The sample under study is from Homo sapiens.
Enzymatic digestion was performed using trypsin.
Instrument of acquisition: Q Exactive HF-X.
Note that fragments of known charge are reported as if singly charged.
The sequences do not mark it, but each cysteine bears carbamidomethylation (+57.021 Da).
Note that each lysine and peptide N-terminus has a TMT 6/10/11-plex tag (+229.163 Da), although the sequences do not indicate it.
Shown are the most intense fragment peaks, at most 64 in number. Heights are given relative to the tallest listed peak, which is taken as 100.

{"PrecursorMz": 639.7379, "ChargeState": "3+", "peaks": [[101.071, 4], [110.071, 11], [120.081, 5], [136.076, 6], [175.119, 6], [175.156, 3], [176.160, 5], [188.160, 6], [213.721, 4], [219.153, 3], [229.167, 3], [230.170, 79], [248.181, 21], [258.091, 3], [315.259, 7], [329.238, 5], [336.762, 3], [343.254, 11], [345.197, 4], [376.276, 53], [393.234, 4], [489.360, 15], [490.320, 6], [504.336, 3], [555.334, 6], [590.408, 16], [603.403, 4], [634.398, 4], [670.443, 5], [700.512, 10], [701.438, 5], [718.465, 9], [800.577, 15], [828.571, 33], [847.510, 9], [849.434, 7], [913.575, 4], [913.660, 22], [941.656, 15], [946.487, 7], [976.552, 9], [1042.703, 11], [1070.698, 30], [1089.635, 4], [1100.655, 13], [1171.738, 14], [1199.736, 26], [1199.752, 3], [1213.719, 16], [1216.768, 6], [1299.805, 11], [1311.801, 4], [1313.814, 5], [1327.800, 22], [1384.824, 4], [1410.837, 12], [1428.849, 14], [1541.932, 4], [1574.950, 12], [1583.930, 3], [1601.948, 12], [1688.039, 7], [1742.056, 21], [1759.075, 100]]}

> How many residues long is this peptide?
Residue count: 10.

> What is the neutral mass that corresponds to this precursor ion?
1916.192 Da, obtained as 3 × (m/z − 1.00728).

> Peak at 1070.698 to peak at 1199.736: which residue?
Delta = 129.038; match: glutamate (E) (residue mass 129.043).

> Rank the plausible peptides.
LKQIEEQTIK
Est. probability: 99%

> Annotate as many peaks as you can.
Q immonium: 101.07
tag ion: 230.17
a_1: 315.26
b_1: 343.25
y_1: 376.28
y_2: 489.36
y_3: 590.41
b_2: 700.51
y_4-NH3: 701.44
y_4: 718.47
a_3: 800.58
b_3: 828.57
y_5: 847.51
a_4: 913.66
b_4: 941.66
y_6: 976.55
a_5: 1042.70
b_5: 1070.70
y_7: 1089.64
a_6: 1171.74
b_6: 1199.74
a_7: 1299.81
b_7: 1327.80
b_8-H2O: 1410.84
b_8: 1428.85
b_9: 1541.93
y_9: 1574.95